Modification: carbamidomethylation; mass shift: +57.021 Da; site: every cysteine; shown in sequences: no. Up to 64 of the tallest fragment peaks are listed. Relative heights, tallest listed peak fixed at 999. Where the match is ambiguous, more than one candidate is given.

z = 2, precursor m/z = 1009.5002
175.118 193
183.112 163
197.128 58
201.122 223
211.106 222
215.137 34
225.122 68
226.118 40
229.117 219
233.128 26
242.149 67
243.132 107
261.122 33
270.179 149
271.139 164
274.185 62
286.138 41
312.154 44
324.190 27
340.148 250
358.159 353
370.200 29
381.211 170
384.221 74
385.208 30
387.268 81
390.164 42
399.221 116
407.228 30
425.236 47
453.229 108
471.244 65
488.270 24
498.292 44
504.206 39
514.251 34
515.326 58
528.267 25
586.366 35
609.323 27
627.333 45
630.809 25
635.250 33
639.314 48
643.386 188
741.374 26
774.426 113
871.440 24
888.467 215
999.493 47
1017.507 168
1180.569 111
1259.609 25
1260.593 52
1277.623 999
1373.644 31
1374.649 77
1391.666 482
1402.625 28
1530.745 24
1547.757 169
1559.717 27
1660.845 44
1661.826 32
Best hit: EVELK(fo)NPYENMGAQLVR
Probability correct: 90%
Mods: formylation on K5
Theoretical neutral mass: 2016.9939 Da
Intensity explained: 90%
Cleavages seen: 15 of 16
Protein match: Chaperonin GroEL (groEL, A0A0K2G9S5)
Protein positions: 58-74
Neutral mass: 2016.986 Da
Peak identities: 175.118 is y1; 201.122 is a2; 211.106 is b2-H2O; 215.137 is int. EL-CO; 225.122 is int. EL-H2O; 229.117 is b2; 233.128 is int. PY-CO; 242.149 is int. QL; 243.132 is int. EL; 261.122 is int. PY; 270.179 is int. LK(fo); 271.139 is int. K(fo)N; 274.185 is y2; 340.148 is b3-H2O; 358.159 is b3; 381.211 is int. ELK(fo)-H2O; 384.221 is int. LK(fo)N; 387.268 is y3; 390.164 is int. PYE; 399.221 is int. ELK(fo); 453.229 is b4-H2O; 471.244 is b4; 498.292 is int. VELK(fo); 504.206 is int. NPYE; 515.326 is y4; 586.366 is y5; 609.323 is b5-H2O; 627.333 is b5; 630.809 is y11-NH3++; 635.250 is int. PYENM; 639.314 is y11++; 643.386 is y6; 741.374 is b6; 774.426 is y7; 871.440 is y8-NH3; 888.467 is y8; 999.493 is y9-H2O; 1017.507 is y9; 1180.569 is y10; 1259.609 is y11-H2O; 1260.593 is y11-NH3; 1277.623 is y11; 1373.644 is y12-H2O; 1374.649 is y12-NH3; 1391.666 is y12; 1530.745 is y13-NH3; 1547.757 is y13; 1660.845 is y14

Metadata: Organism: Nitrospira moscoviensis. Sample conditions: run type: fraction series; strain: M-1; genome: NZ_CP011801.1; material: cells; medium: NOB mineral salts medium with nitrite; setting: membrane bioreactor, steady state; extract: soluble protein fraction, high pH reversed-phase fractionated; fraction: high pH fraction 4. Protease: trypsin. The mass spectrometer was Q Exactive.